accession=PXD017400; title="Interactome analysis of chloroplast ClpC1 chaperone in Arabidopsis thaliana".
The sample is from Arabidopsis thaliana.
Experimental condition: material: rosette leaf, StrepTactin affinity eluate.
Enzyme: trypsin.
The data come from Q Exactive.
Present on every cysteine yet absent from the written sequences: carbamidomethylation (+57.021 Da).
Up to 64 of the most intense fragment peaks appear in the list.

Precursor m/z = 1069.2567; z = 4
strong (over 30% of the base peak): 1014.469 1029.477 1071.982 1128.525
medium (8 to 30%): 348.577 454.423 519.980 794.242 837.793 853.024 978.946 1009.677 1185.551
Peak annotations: 978.946 (y16++), 1014.469 (y17++), 1071.982 (y18++), 1128.525 (y19++)
Best match: LIPVLLENM[+15.9949]AYADDDESLLDAEEDESQPDRDQDLKPR (0.60)
Observed mass: 4272.998 Da